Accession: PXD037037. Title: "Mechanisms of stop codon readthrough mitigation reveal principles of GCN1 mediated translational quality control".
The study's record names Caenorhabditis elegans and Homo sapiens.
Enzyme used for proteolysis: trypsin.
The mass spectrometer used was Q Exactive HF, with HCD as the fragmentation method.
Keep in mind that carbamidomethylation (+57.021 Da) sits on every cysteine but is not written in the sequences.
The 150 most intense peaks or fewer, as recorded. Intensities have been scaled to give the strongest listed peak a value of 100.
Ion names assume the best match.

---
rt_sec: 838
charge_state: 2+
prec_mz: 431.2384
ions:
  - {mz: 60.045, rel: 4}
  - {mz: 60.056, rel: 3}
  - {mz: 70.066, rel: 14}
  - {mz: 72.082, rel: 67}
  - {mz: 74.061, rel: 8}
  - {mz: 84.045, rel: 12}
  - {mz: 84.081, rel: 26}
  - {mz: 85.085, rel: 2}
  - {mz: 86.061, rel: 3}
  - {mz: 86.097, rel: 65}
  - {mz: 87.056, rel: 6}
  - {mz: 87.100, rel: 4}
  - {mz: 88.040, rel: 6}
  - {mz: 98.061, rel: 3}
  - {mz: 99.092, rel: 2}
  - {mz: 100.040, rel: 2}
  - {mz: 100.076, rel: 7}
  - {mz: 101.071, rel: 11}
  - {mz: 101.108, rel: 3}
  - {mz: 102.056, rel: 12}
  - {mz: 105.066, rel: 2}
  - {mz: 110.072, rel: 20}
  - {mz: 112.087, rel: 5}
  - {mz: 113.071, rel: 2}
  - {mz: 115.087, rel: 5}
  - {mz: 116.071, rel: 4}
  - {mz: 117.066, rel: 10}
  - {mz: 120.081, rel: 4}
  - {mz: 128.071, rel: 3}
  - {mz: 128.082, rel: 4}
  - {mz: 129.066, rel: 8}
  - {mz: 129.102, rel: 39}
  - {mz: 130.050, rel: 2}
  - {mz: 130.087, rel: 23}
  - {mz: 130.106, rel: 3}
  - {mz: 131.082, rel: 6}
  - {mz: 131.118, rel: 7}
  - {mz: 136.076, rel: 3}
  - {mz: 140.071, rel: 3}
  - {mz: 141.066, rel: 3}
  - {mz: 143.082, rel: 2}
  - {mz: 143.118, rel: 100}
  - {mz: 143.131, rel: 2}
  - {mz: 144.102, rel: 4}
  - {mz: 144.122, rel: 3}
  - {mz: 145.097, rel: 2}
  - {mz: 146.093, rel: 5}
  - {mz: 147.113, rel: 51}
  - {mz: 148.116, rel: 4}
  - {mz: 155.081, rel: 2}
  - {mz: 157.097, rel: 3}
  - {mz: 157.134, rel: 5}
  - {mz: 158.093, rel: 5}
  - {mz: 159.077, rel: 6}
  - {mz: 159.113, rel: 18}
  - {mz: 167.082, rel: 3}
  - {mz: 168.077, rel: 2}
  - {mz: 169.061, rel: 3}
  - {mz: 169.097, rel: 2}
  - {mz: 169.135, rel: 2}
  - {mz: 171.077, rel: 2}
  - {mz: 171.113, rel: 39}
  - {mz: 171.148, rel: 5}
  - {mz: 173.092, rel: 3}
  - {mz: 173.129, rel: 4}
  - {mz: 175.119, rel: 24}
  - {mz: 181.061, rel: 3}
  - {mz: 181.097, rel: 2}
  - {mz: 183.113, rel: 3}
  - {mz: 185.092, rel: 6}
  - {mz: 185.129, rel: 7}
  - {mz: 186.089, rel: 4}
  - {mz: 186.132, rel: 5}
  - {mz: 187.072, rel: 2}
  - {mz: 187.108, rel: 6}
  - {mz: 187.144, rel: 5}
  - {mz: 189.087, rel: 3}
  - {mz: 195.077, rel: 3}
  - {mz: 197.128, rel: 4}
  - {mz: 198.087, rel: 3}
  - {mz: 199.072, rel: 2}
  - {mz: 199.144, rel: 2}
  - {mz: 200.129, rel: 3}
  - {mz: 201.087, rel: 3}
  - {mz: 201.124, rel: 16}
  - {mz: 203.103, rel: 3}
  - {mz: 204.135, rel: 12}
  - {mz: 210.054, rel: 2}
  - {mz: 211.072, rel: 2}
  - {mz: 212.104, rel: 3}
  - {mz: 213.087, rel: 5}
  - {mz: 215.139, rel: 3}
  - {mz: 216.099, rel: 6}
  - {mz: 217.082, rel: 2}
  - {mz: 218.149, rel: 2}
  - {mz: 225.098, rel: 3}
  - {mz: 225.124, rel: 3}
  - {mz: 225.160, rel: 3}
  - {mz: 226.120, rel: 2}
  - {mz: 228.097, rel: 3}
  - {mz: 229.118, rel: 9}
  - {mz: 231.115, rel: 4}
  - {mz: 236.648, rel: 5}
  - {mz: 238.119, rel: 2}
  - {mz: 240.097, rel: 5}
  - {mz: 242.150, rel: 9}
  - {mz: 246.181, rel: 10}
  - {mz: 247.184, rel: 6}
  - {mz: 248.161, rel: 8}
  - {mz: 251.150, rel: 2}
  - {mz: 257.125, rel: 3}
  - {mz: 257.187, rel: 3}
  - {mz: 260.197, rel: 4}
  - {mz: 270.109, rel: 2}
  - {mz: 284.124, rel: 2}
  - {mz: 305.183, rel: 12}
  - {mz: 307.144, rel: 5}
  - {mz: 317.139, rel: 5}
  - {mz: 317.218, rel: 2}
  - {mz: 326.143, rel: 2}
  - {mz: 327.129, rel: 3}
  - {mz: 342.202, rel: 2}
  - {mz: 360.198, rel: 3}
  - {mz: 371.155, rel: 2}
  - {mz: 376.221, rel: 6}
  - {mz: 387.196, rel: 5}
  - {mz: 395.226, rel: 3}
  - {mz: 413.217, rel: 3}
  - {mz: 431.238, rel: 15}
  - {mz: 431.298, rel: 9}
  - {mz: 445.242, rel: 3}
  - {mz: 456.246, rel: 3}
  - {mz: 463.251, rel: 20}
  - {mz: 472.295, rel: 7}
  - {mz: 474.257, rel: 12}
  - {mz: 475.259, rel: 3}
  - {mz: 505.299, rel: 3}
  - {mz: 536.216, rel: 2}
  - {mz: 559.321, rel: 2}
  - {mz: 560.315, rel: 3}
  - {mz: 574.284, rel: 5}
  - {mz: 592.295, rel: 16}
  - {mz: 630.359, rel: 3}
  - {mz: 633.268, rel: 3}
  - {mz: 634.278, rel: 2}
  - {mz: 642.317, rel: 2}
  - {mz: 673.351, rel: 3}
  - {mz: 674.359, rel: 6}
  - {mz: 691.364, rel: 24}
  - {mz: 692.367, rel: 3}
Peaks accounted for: {"60.05": "Imm-S", "72.08": "Imm-V", "74.06": "Imm-T", "84.05": "Imm-E-18", "84.08": "Imm-K-17", "85.09": "Imm-K-17 iso1", "101.11": "Imm-K", "102.06": "Imm-E", "129.10": "y1-18", "130.09": "y1-17", "130.11": "y1-18 iso1", "143.12": "a2", "144.12": "a2 iso1", "147.11": "y1", "148.12": "y1 iso1", "171.11": "b2", "198.09": "int(SAG-18)", "216.10": "int(SAG)", "248.16": "y2", "305.18": "y3", "376.22": "y4", "431.24": "prec^2+", "445.24": "y5-18", "463.25": "y5", "574.28": "y6-18", "592.30": "y6", "673.35": "y7-18", "691.36": "y7", "692.37": "y7 iso1"}
Peptide call: AVVESAGTK
ID confidence: 0.99
Also possible: -
PTMs: none | Elemental formula: C36H64N10O14 | Monoisotopic mass: 860.4603 Da | Mass error: +2.2 ppm | Intensity explained: 46% | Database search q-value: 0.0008 | Protein match: RNA helicase (ddx-27, Q95XM9) | Position in protein: 645-653 | Measured neutral mass: 860.462 Da